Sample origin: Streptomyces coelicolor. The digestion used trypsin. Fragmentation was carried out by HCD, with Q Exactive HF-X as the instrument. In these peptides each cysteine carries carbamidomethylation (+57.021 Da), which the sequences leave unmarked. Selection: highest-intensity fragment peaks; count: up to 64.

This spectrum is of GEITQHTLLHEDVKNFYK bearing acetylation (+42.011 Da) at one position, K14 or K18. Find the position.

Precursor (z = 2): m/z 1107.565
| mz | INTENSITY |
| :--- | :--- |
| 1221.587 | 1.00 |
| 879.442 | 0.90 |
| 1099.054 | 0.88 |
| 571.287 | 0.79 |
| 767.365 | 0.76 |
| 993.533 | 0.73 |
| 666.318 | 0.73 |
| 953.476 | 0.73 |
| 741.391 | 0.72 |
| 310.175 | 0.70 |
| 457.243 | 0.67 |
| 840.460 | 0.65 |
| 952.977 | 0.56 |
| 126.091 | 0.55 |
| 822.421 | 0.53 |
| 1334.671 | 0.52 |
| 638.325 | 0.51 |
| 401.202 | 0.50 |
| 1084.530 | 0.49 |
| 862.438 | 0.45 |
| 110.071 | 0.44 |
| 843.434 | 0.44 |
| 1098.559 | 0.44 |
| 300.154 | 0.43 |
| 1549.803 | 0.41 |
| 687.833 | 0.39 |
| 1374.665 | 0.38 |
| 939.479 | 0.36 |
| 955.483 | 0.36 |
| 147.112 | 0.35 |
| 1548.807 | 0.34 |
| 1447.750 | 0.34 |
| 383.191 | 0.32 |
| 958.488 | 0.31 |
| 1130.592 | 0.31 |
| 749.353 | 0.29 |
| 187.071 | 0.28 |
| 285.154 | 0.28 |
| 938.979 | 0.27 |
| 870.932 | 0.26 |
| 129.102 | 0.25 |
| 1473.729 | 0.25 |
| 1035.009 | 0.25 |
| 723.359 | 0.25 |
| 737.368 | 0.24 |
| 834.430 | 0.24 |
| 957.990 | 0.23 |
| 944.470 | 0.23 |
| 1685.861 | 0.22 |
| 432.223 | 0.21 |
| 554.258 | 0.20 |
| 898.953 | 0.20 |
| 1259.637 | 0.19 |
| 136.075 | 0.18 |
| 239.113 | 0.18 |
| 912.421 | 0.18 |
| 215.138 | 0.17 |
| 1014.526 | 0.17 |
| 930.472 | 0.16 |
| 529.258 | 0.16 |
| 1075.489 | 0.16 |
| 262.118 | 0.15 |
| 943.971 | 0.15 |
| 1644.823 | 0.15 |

Agreement with y_2 at 310.175, y_4 at 571.287 and b_15++ at 879.442 is found for K14 but not for K18. Site = K14; peptide = GEITQHTLLHEDVK[Acetyl]NFYK.

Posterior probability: 0.99
Fragment assignments: 110.071 is imm. H; 126.091 is imm. K(ac)-NH3; 129.102 is y_1-H2O; 136.075 is imm. Y; 147.112 is y_1; 187.071 is b_2; 215.138 is IT internal; 239.113 is HT internal; 262.118 is NF internal; 285.154 is K[Acetyl]N internal; 300.154 is b_3; 310.175 is y_2; 383.191 is b_4-H2O; 401.202 is b_4; 432.223 is K[Acetyl]NF internal; 457.243 is y_3; 529.258 is b_5; 554.258 is y_4-NH3; 571.287 is y_4; 638.325 is a_6; 666.318 is b_6; 687.833 is b_12++; 737.368 is b_13++; 741.391 is y_5; 749.353 is b_7-H2O; 767.365 is b_7; 822.421 is b_14++; 834.430 is y_13-H2O++; 840.460 is y_6; 843.434 is y_13++; 862.438 is b_8-H2O; 870.932 is b_15-NH3++; 879.442 is b_15++; 898.953 is y_14-NH3++; 943.971 is b_16-H2O++; 944.470 is b_16-NH3++; 952.977 is b_16++; 953.476 is b_16++ M+1; 955.483 is y_7; 957.990 is y_15++; 958.488 is y_15++ M+1; 993.533 is b_9; 1014.526 is y_16++; 1084.530 is y_8; 1098.559 is precursor-H2O++; 1099.054 is precursor-NH3++; 1130.592 is b_10; 1221.587 is y_9; 1259.637 is b_11; 1334.671 is y_10; 1374.665 is b_12; 1447.750 is y_11; 1473.729 is b_13; 1548.807 is y_12; 1549.803 is y_12 M+1; 1685.861 is y_13